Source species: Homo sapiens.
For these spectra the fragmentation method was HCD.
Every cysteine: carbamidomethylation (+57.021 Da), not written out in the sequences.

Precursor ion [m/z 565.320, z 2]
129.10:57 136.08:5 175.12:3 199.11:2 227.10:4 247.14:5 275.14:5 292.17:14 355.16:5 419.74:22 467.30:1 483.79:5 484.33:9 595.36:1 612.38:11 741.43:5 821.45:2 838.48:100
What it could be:
* YKPEQPLVR (99%)
PTMs: none
Theoretical neutral mass: 1128.6291 Da
Share of listed intensity explained: 76%
Measured neutral mass: 1128.625 Da
Peaks accounted for:
129.10 57 none
136.08 5 Y immonium
175.12 3 y1
199.11 2 int PE-CO
227.10 4 int PE
247.14 5 none
275.14 5 b2-NH3
292.17 14 b2
355.16 5 int PEQ
419.74 22 y7++
467.30 1 y4-NH3
483.79 5 y8++
484.33 9 y4
595.36 1 y5-NH3
612.38 11 y5
741.43 5 y6
821.45 2 y7-NH3
838.48 100 y7